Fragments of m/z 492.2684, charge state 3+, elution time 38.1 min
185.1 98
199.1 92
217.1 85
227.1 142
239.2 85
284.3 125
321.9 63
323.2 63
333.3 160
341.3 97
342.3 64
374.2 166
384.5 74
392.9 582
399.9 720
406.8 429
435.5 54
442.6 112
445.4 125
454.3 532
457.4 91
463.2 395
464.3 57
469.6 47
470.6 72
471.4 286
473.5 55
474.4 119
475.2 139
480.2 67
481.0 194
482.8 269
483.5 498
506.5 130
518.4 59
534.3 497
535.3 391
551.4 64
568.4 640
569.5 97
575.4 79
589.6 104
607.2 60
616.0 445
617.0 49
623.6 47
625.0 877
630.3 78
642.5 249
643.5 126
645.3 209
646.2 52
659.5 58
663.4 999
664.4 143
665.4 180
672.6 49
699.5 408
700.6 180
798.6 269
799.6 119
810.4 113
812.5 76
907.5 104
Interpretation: IIVNQPFEATNTK (confidence 99%)
Modified residues: none; Mass error: +0.4 ppm; Cleavages seen: 8 of 12; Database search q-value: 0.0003; Neutral mass: 1473.783 Da; Stretches of unproven order: T10-K13
Ions assigned:
y4	463.2
y5 +A	534.3
y6 +E	663.4
y7 +F	810.4
y8 +P	907.5
y8²⁺	454.3
y9²⁺ +Q	518.4
y10²⁺ +N	575.4
y11²⁺ +V	625.0
b2 +II	227.1
b5 +VNQ	568.4
b6 +P	665.4
b6²⁺	333.3
b7 +F	812.5
b7²⁺	406.8
b8²⁺ +E	471.4
y6-H2O²⁺	323.2
b5-NH3	551.4
a2	199.1
y8-H2O²⁺ or y4-H2O	445.4
y4+i	464.3
b5+i	569.5
y6+i	664.4

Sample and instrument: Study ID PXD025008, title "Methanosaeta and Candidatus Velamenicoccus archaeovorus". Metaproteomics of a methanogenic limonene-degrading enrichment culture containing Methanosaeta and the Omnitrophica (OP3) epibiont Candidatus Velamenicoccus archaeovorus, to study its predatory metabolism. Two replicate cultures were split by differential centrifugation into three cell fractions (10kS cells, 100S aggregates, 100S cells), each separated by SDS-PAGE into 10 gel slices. The sample: run type: fraction series; organism: Methanosaeta and Candidatus Velamenicoccus archaeovorus (enrichment culture); material: cells; medium: methanogenic medium with limonene as carbon source; fraction: gel slice 10. Digested with trypsin. Acquisition: CID on LTQ Orbitrap Velos. MS2 resolution: low (0.5 m/z tolerance).